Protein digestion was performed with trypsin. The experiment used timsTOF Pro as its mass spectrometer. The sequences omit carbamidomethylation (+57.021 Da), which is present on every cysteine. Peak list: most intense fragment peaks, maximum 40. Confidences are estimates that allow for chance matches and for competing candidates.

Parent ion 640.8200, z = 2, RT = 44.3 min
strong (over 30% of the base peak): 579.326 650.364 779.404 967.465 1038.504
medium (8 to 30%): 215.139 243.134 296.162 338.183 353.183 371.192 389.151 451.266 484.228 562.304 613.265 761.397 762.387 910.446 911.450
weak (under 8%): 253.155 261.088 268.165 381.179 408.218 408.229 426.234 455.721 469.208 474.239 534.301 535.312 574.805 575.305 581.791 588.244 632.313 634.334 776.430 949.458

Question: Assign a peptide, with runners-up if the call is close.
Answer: EIAGMEAQIYR
ID confidence: 0.99

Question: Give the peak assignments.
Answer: 215.14 a2, 243.13 b2, 261.09 ME internal, 296.16 b3-H2O, 338.18 y2, 353.18 b4-H2O, 371.19 b4, 389.15 AGME internal, 451.27 y3, 455.72 y7^2, 562.30 y4-NH3, 579.33 y4, 613.27 b6-H2O, 650.36 y5, 761.40 y6-H2O, 779.40 y6, 910.45 y7, 911.45 y7 13C, 949.46 y8-H2O, 967.47 y8, 1038.50 y9